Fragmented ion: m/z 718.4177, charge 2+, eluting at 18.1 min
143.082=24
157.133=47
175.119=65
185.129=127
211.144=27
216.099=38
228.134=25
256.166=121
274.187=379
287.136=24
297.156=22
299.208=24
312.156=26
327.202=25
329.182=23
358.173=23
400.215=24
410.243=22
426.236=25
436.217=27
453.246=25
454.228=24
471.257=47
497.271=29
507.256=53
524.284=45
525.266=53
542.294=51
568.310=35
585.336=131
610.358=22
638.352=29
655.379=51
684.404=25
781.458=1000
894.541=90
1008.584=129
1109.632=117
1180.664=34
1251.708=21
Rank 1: LAAATNIPVPVDVR
Posterior probability: 99%
Modifications: none
Precursor mass error: +1.0 ppm
Explained intensity: 93%
Observed mass: 1434.821 Da
Stretches of unproven order: L1-A2, P10-D12
Peak identities: 143.082 = int(AA) | 157.133 = a2 | 175.119 = y1 | 185.129 = b2 | 211.144 = int(IP) | 216.099 = int(TN) | 228.134 = int(NI) | 256.166 = b3 | 274.187 = y2 | 287.136 = int(ATN) | 299.208 = a4 | 312.156 = int(PVD) | 327.202 = b4 | 329.182 = int(TNI) | 358.173 = int(AATN) | 410.243 = b5-H2O | 426.236 = int(TNIP) | 471.257 = y4-NH3 | 524.284 = b6-H2O | 525.266 = b6-NH3 | 542.294 = b6 | 568.310 = y5-NH3 | 585.336 = y5 | 638.352 = b7-NH3 | 655.379 = b7 | 684.404 = y6 | 781.458 = y7 | 894.541 = y8 | 1008.584 = y9 | 1109.632 = y10 | 1180.664 = y11 | 1251.708 = y12

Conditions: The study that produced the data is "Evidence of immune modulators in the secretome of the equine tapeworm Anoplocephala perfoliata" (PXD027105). Adult equine tapeworms were maintained in vitro and their secretome was fractionated by size exclusion chromatography into extracellular vesicles (EVs) and EV-depleted excretory-secretory products (ESP). Proteomics profiled whole EVs, trypsin-shaved EV surface proteins and EV-depleted ESP to identify putative immune modulators, searched against a new de novo transcriptome. Sample conditions: organism: Anoplocephala perfoliata; material: excretory-secretory products (culture supernatant of adult worms); medium: supplemented DMEM; time: 5 h in vitro maintenance. The enzyme used for digestion was trypsin. Acquisition instrument: Q Exactive HF.